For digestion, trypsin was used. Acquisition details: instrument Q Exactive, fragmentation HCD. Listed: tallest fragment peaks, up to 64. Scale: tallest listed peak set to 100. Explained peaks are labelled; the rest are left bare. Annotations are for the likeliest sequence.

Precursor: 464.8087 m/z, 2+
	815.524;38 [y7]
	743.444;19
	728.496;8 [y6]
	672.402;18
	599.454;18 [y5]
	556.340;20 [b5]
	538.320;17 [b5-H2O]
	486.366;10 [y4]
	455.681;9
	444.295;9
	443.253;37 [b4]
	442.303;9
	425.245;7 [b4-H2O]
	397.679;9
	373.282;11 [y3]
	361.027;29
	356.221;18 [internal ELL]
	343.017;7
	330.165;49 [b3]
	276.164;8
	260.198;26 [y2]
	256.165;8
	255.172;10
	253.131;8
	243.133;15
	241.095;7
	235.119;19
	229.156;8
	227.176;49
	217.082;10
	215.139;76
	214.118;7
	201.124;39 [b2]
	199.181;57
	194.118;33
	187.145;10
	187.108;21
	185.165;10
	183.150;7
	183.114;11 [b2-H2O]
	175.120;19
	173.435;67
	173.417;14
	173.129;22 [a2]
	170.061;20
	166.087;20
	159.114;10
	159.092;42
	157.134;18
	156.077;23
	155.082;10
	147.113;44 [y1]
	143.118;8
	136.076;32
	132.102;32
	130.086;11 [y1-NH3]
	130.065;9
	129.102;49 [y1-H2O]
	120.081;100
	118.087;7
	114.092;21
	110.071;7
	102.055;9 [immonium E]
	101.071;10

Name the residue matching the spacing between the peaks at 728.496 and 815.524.
The match is serine (S): gap 87.028, residue mass 87.032.

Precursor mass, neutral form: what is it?
The expression (m/z − 1.00728) × 2 evaluates to 927.603 Da.

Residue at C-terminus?
Lysine (K).

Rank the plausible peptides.
- ISELLLLK: 99%

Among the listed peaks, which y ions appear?
y1, y2, y3, y4, y5, y6 and y7.

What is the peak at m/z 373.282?
At m/z 373.282 the ion is y3, which denotes the last 3 residues (LLK), charge 1+.

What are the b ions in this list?
b2, b3, b4 and b5.